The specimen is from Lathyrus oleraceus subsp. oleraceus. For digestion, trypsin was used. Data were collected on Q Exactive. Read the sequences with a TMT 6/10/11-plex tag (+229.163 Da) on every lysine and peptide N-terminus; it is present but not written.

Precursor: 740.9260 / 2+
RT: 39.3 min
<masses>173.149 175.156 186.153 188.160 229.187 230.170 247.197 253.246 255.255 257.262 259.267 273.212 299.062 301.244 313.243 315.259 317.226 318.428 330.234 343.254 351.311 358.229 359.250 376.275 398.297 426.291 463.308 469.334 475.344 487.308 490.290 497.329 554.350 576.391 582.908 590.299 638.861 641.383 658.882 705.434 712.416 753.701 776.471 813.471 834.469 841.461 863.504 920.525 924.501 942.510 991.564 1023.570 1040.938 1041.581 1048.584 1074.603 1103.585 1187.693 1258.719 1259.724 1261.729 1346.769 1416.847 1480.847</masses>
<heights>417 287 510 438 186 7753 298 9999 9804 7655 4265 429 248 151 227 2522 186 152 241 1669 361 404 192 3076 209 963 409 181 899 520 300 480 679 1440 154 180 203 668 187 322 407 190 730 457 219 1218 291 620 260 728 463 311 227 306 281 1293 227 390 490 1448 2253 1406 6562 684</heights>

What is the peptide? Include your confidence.
LM(+15.99)AGSAETVK
Probability: 0.99
Could also be: none

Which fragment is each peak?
[(230.170, "cleaved tag"), (376.275, "y1+"), (315.259, "a1+"), (343.254, "b1+"), (576.391, "y3+"), (1074.603, "y9-CH4SO+"), (841.461, "b7-CH4SO+"), (426.291, "b2-CH4SO+"), (475.344, "y2+"), (776.471, "y5+"), (942.510, "b8-CH4SO+"), (1480.847, "parent+"), (554.350, "b4-CH4SO+"), (641.383, "b5-CH4SO+"), (920.525, "y7+"), (497.329, "b3-CH4SO+"), (991.564, "y8+"), (712.416, "b6-CH4SO+"), (705.434, "y4+"), (1041.581, "b9-CH4SO+"), (490.290, "b2+"), (863.504, "y6+"), (359.250, "y1-NH3+")]

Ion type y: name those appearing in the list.
y1, y2, y3, y4, y5, y6, y7 and y8.